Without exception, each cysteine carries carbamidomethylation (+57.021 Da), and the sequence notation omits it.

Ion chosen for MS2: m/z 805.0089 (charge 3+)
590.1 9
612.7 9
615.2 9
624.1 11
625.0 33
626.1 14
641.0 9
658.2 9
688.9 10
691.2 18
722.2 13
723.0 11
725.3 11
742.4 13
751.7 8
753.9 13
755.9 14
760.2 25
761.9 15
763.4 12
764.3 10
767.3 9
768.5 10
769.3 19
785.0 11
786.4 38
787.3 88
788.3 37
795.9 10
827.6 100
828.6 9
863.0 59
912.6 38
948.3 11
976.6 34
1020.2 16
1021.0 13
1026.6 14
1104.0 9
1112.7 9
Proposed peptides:
1. STDASGAVAGSQDDSSSAEGHTYGR (high)
Modified residues: none
Theoretical neutral mass: 2412.0062 Da
Explained intensity: 40%
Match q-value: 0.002
Residues the ladder does not order: S1-A4, G10-Q12, D13-R25
Peaks accounted for: b7 590.1, y13²⁺ 691.2, b9-H2O or y23³⁺ 742.4, b9 760.2, y16²⁺ 827.6, y17²⁺ 863.0, y18²⁺ 912.6, y19²⁺ 948.3, y20²⁺ 976.6, y21²⁺ 1020.2

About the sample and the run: Enzymatic digestion was performed using trypsin. Dissociation method: CID. Low-resolution MS/MS; allow 0.5 m/z on fragment masses.